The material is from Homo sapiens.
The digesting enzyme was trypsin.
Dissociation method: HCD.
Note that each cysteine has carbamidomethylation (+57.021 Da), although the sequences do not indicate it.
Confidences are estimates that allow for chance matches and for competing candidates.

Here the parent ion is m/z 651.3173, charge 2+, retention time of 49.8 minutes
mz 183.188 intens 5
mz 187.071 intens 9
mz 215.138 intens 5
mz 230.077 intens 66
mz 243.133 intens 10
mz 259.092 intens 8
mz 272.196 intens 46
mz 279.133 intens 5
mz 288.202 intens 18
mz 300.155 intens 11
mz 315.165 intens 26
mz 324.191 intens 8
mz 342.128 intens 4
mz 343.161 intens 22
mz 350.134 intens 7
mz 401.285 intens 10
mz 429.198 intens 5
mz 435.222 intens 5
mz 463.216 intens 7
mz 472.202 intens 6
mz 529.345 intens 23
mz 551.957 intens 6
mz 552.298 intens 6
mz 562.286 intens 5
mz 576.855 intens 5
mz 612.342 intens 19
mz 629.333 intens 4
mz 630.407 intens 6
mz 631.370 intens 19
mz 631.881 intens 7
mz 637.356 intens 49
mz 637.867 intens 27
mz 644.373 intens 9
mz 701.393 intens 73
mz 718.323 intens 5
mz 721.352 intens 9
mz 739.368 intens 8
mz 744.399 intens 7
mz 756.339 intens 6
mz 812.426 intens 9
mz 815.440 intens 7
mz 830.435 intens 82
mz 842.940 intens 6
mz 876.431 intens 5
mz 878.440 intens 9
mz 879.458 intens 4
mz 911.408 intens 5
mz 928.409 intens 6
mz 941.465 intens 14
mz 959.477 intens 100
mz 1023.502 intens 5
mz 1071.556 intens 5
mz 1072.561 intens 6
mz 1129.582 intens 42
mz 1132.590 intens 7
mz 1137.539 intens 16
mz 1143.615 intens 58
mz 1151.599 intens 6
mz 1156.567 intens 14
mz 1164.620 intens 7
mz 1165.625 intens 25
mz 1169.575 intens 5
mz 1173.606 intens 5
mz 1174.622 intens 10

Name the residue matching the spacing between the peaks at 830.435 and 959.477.
Peak-to-peak difference 129.042; matches glutamate (E), residue mass 129.043.

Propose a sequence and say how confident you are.
[+43.0058]-EGLEEGDQILR
Probability: 99%

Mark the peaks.
959.477 -> y8, 830.435 -> y7, 701.393 -> y6, 230.077 -> b2, 1129.582 -> y10, 315.165 -> a3, 529.345 -> y4, 343.161 -> b3, 288.202 -> y2, 941.465 -> y8-H2O, 300.155 -> GLE internal, 243.133 -> LE internal, 401.285 -> y3, 187.071 -> EG internal, 812.426 -> y7-H2O, 644.373 -> y5, 259.092 -> EE internal, 1072.561 -> y9, 472.202 -> b4, 429.198 -> GLEE internal, 215.138 -> LE-CO internal

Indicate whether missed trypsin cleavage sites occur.
Missed sites: 0.

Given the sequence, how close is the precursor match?
Since the calculated m/z is 651.3202, the error works out to -4.5 ppm.